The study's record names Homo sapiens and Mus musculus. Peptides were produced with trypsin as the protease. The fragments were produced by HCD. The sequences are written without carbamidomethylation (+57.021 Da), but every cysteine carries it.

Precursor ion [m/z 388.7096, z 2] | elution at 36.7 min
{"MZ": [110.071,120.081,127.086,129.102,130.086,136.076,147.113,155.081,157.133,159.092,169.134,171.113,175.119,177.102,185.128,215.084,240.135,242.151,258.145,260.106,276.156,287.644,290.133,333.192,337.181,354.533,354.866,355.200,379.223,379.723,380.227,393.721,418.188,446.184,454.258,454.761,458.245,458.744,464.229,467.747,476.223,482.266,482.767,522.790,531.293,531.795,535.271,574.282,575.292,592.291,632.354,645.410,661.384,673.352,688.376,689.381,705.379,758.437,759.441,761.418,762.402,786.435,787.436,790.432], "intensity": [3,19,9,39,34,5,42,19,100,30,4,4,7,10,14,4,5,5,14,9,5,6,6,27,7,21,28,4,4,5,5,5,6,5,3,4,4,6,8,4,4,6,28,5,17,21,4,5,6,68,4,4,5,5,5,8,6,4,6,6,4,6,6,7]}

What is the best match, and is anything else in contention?
ALGAMWK
ID confidence: very strong

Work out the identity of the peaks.
y1-H2O (129.102), y1-NH3 (130.086), y1 (147.113), a2 (157.133), immonium W (159.092), internal-LG (171.113), b2 (185.128), b3 (242.151), internal-GAM (260.106), y2 (333.192), internal-GAMW (446.184), y3 (464.229), y4 (535.271), y5 (592.291), y6 (705.379)